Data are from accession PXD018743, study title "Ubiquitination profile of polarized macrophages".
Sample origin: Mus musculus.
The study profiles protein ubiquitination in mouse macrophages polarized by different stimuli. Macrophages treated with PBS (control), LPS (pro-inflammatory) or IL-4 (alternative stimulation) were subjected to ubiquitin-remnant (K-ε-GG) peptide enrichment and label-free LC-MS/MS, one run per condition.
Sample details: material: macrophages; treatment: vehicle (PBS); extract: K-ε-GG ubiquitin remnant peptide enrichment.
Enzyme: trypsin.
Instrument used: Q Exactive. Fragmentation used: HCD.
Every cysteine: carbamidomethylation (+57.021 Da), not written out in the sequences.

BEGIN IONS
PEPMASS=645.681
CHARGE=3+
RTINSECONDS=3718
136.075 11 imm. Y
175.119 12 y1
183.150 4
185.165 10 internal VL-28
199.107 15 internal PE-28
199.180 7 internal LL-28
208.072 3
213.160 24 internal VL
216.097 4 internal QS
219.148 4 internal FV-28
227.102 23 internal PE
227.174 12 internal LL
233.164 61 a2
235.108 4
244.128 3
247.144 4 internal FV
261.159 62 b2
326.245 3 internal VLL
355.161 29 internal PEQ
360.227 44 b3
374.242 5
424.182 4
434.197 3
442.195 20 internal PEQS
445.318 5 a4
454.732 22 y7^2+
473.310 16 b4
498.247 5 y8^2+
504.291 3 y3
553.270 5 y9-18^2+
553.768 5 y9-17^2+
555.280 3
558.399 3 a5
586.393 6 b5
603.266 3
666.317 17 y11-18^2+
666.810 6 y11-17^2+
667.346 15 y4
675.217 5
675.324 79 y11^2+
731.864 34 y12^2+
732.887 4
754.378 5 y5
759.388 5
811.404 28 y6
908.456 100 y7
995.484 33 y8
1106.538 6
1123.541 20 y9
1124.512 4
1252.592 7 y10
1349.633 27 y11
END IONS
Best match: LFVLLPEQSPGSYSK(gg)R (prob. 99%)
Mods: a diglycine remnant of ubiquitin on K15; Calculated monoisotopic mass: 1934.0262 Da; Share of listed intensity explained: 93%; Bond coverage: 13 of 15; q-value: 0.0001; From protein: Ubiquitin carboxyl-terminal hydrolase 47 (Usp47, Q8BY87); Taxon: Mus musculus; Observed mass: 1934.021 Da; Residues the ladder does not order: L1-F2, S14-K15